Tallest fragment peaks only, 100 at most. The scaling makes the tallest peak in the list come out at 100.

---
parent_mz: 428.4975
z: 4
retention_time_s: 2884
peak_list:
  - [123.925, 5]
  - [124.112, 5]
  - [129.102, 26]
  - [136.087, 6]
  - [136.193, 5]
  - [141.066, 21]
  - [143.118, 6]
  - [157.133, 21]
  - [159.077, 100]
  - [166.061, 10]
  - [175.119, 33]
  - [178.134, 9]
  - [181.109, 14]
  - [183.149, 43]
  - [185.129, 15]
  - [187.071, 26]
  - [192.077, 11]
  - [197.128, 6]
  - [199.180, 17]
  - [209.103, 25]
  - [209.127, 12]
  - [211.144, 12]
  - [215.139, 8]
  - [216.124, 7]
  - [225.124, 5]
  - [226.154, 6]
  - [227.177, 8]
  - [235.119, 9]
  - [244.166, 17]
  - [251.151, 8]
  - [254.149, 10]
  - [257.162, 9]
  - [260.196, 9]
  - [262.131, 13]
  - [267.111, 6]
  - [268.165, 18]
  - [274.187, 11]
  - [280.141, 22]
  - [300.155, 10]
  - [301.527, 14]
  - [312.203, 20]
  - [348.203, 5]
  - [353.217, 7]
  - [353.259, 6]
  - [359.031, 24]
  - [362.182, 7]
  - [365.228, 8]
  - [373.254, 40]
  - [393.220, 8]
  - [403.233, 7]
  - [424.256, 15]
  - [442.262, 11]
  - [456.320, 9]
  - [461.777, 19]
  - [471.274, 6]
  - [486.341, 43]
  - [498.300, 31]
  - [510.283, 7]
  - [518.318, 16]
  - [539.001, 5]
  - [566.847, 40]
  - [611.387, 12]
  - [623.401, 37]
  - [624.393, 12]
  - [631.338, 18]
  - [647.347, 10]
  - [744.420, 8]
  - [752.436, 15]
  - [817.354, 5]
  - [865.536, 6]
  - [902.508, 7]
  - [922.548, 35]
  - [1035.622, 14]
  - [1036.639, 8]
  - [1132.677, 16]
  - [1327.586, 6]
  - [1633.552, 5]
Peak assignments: 175.119 [y1 +R]; 274.187 [y2 +V]; 373.254 [y3 +V]; 486.341 [y4 +L]; 623.401 [y5 +H]; 312.203 [y5(2+)]; 752.436 [y6 +E]; 865.536 [y7 +L]; 922.548 [y8 +G]; 461.777 [y8(2+)]; 1035.622 [y9 +L]; 518.318 [y9(2+)]; 1132.677 [y10 +P]; 566.847 [y10(2+)]; 471.274 [y13(3+) +AAH]; 187.071 [b2 +DA]; 300.155 [b3 +L]; 257.162 [y2-NH3]; 424.256 [y7-H2O(2+)]; 159.077 [a2]; 157.133 [internal AL-CO]; 181.109 [internal AH-CO]; 183.149 [internal PL-CO]; 185.129 [internal AL]; 209.103 [internal AH]; 211.144 [internal PL]; 235.119 [internal HP]; 251.151 [internal HL]; 268.165 [internal PLG]; 280.141 [internal AAH]; 348.203 [internal HPL]; 647.347 [internal PLGLEH]
Peptide candidates:
#1 DALAAHPLGLEHLVVR, very high
Modifications: none
Chemical formula: C77H127N23O21
Mass error: +1.9 ppm
Share of listed intensity explained: 61%
Precursor neutral mass: 1709.961 Da
Residues the ladder does not order: D1-A2, A4-H6

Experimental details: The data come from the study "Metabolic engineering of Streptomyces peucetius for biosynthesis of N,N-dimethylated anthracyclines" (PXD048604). Sampled organism(s): Streptomyces peucetius subsp. caesius. The digestion used trypsin. Instrument and fragmentation method: Q Exactive HF, HCD.